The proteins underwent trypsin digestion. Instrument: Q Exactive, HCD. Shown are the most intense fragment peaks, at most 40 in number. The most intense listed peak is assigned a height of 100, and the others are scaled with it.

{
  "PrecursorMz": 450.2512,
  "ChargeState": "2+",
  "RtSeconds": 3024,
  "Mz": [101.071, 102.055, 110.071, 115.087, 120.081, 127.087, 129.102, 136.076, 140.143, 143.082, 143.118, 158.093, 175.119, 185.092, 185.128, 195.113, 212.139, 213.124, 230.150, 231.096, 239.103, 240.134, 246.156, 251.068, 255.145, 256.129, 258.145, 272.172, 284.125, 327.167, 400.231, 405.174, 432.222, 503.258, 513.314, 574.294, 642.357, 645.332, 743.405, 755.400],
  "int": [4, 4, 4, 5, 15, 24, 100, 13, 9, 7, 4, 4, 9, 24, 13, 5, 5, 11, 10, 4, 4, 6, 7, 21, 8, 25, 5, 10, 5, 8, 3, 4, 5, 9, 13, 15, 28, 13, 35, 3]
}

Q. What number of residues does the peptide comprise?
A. Residue count: 7.

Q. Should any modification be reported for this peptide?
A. Yes. Modification(s): carbamidomethylation on the N-terminus.

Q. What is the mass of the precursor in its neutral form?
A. Applying (m/z − 1.00728) × 2 yields 898.488 Da.

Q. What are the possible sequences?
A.
  [Carbamidomethyl]-VTELQPR - probable, 85%
  none of these - outside chance, 15%

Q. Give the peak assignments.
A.
| m/z | ion |
|---|---|
| 101.071 | Imm-Q |
| 102.055 | Imm-E |
| 129.102 | a1 |
| 158.093 | y1-NH3 |
| 175.119 | y1 |
| 230.150 | a2 |
| 231.096 | int(TE) |
| 240.134 | b2-H2O |
| 255.145 | y2-NH3 |
| 258.145 | b2 |
| 272.172 | y2 |
| 400.231 | y3 |
| 513.314 | y4 |
| 642.357 | y5 |
| 743.405 | y6 |

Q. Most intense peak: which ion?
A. Peak at m/z 129.102, assigned a1: the first residue (V), charge 1+, minus CO.

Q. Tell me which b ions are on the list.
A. b2.

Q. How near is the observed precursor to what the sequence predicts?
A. Taking 450.2509 as the calculated m/z, the error equals +0.7 ppm.